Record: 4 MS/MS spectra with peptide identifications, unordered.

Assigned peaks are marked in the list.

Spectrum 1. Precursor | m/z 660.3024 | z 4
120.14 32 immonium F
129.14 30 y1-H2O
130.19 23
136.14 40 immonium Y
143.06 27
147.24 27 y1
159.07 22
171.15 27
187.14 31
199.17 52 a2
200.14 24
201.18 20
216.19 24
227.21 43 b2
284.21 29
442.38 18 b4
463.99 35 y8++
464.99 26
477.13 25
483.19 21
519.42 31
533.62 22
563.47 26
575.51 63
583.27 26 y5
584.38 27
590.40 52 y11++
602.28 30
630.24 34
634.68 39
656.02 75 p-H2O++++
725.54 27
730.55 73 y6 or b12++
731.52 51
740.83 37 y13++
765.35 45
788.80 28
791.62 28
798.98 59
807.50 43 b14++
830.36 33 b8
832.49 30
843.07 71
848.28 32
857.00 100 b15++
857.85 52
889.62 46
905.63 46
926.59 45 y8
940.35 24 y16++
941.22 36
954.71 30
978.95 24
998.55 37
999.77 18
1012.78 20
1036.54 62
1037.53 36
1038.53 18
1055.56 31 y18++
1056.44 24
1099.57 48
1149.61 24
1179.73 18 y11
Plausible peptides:
1. PETNSDDAC[+125.0477]TYHPGVPVFHDALK | probable

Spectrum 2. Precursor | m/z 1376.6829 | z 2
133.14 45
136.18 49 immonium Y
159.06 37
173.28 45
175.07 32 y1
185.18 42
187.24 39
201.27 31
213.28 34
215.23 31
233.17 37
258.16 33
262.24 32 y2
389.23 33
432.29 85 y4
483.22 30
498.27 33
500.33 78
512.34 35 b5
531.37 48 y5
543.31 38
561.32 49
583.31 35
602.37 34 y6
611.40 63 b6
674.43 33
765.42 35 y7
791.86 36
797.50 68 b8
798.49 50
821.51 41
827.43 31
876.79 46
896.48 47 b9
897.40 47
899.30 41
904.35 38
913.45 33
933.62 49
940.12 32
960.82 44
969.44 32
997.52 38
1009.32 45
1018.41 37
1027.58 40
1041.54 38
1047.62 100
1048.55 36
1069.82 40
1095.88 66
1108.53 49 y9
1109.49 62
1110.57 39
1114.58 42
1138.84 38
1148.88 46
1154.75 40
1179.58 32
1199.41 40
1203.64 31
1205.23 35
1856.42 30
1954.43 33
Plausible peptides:
1. ILVEGVGEVQEYVDIC[+125.0477]DYAVGLSR isolated at M+1 | probable

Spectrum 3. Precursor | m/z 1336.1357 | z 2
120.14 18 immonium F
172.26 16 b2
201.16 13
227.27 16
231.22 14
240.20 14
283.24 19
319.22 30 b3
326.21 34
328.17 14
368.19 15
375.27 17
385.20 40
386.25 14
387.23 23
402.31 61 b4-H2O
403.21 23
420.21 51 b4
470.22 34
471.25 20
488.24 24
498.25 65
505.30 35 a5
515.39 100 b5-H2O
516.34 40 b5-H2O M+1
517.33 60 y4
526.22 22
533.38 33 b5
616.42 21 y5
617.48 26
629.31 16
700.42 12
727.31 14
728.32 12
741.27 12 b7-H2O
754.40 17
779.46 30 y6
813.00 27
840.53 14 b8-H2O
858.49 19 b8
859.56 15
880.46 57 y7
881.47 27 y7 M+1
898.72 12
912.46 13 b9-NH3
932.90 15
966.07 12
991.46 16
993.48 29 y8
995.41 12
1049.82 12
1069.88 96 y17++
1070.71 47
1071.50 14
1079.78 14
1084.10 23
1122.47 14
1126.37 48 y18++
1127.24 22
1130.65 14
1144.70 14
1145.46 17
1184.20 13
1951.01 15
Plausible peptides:
1. GNFTLPEVAEC[+125.0477]FDEITYVELQK isolated at M+1 | probable

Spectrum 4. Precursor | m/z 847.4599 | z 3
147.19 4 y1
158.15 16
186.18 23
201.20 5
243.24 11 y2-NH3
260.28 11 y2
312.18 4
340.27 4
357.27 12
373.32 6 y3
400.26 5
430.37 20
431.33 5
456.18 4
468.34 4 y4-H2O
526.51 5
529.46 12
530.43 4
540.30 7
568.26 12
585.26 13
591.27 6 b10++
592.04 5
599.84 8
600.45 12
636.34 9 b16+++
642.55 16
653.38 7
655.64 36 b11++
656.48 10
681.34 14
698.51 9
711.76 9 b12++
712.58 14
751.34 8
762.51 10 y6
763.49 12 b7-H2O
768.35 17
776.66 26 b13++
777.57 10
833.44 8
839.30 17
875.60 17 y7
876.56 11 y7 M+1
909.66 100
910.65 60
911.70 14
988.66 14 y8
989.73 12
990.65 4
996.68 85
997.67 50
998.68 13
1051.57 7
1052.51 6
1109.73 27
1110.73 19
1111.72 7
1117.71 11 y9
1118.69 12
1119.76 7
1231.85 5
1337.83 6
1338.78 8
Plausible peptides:
1. KPLHYAADC[+125.0477]GQLEILEFLLLK isolated at M+1 | probable

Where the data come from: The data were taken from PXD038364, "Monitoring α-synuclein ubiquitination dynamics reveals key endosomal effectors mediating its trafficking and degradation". The sample was taken from Homo sapiens. The study asks how newly ubiquitinated alpha-synuclein is trafficked and degraded, using a fluorescence complementation assay in living cells. Alpha-synuclein immunoprecipitates from HEK293 cells co-expressing alpha-synuclein with wild-type or conjugation-deficient (deltaGG) ubiquitin were analysed by label-free LC-MS/MS to find interacting proteins and ubiquitin chain types. The peptides come from proteins digested with trypsin. Low-resolution MS/MS; allow 0.5 m/z on fragment masses.